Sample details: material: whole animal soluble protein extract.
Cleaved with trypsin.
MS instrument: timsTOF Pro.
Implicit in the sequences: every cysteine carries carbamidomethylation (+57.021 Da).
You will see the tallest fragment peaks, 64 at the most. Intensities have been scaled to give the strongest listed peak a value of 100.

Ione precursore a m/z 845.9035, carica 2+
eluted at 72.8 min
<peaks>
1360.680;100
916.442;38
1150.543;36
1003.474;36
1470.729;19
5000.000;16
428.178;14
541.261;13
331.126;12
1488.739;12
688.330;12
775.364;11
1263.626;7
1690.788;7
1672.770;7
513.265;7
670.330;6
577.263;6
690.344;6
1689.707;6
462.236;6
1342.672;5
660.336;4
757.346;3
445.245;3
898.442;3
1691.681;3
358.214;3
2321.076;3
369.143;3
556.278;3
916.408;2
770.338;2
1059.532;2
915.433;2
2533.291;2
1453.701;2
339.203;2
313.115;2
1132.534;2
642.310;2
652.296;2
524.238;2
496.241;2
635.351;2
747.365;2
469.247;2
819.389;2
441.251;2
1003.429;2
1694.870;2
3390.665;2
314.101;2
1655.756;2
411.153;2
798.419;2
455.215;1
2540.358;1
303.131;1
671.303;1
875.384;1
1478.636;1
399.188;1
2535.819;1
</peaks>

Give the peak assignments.
| m/z | ion |
|---|---|
| 303.131 | a3 |
| 313.115 | b3-H2O |
| 314.101 | b3-NH3 |
| 331.126 | b3 |
| 339.203 | int QPL |
| 358.214 | int PLF |
| 411.153 | b4-NH3 |
| 428.178 | b4 |
| 445.245 | int PLFS |
| 455.215 | int PELD |
| 462.236 | y3 |
| 513.265 | a5 |
| 524.238 | b5-NH3 |
| 541.261 | b5 |
| 577.263 | y4 |
| 660.336 | a6 |
| 671.303 | b6-NH3 |
| 688.330 | b6 |
| 690.344 | y5 |
| 747.365 | a7 |
| 757.346 | b7-H2O |
| 770.338 | int PELDWE |
| 775.364 | b7 |
| 819.389 | y6 |
| 916.442 | y7 |
| 1003.474 | y8 |
| 1132.534 | y9-H2O |
| 1150.543 | y9 |
| 1263.626 | y10 |
| 1342.672 | y11-H2O |
| 1360.680 | y11 |
| 1470.729 | y12-H2O |
| 1488.739 | y12 |
| 1690.788 | precursor |

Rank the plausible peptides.
SDQPLFSPELDWEK (confidence 99%)